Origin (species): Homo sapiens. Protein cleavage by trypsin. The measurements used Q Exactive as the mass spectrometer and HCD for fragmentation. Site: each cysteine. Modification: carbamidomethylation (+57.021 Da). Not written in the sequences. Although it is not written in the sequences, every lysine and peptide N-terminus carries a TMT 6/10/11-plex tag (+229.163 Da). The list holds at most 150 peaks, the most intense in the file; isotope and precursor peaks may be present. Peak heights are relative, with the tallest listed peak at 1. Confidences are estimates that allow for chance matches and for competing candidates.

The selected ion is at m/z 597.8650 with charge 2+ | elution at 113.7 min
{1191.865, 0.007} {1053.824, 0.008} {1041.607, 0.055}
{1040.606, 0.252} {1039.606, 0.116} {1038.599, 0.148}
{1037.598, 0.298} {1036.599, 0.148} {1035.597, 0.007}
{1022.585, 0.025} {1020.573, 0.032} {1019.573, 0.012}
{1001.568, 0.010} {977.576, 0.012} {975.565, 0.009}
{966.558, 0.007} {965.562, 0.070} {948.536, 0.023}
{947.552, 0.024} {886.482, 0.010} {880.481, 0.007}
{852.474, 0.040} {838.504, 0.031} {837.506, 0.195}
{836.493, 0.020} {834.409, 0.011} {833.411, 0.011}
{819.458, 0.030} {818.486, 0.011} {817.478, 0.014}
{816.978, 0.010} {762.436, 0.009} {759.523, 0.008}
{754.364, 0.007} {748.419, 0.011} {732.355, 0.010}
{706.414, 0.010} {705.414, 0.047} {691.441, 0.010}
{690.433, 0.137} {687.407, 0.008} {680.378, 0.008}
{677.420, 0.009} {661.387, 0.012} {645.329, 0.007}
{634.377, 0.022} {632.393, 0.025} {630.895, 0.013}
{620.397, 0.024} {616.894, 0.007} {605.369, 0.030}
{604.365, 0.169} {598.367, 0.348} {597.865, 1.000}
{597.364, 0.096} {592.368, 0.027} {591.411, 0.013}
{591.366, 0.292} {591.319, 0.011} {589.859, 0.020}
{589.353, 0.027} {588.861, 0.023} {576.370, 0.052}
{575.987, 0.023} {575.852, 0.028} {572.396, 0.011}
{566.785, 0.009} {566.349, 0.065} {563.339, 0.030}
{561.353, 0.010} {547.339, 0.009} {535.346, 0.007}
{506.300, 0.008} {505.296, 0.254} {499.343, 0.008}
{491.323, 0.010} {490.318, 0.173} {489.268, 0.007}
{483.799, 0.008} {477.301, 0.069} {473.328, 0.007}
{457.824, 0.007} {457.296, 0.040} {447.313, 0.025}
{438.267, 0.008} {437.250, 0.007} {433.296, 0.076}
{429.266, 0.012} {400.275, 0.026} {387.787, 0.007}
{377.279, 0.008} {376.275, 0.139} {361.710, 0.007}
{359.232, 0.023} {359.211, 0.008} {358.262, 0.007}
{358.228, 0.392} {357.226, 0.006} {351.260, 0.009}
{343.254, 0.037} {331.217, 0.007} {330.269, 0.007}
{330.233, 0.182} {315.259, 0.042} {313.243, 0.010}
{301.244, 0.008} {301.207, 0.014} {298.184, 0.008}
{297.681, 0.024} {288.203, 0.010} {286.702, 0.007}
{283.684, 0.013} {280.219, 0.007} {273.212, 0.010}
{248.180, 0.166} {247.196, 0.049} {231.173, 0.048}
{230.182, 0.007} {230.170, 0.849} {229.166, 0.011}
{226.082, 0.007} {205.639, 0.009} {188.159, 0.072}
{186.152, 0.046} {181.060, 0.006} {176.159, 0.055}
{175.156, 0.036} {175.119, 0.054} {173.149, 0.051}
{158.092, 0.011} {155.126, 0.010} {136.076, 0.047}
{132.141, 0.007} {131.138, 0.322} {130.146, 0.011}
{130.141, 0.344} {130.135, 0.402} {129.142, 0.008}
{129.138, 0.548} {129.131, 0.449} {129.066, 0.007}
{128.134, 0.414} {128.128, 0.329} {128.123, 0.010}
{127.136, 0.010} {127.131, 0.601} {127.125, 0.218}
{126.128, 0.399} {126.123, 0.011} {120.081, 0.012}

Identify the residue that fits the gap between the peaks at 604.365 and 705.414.
That is a gap of 101.049, so it matches threonine (T) (residue mass 101.048).

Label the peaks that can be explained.
376.275  y1
433.296  y2
490.318  y3
591.366  y4
690.433  y5
837.506  y6
358.228  b1
505.296  b2
604.365  b3
705.414  b4
762.436  b5
819.458  b6
358.262  y1-H2O
687.407  b4-H2O
330.233  a1
477.301  a2
576.370  a3
677.420  a4
588.861  parent-H2O^2
589.353  parent-NH3^2
597.865  parent^2
120.081  imm(F)
230.170  whole tag
126.123  reporter
126.128  reporter
127.125  reporter
127.131  reporter
127.136  reporter
128.123  reporter
128.128  reporter
128.134  reporter
129.131  reporter
129.138  reporter
129.142  reporter
130.135  reporter
130.141  reporter
130.146  reporter
131.138  reporter
132.141  reporter iso1
231.173  whole tag iso1
359.232  b1 iso1
377.279  y1 iso1
491.323  y3 iso1
506.300  b2 iso1
589.859  parent-NH3^2 iso1
592.368  y4 iso1
598.367  parent^2 iso1
605.369  b3 iso1
691.441  y5 iso1
706.414  b4 iso1
838.504  y6 iso1

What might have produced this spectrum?
QFVTGGK - high, 99%

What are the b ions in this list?
b1, b2, b3, b4, b5 and b6.

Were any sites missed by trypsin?
Zero.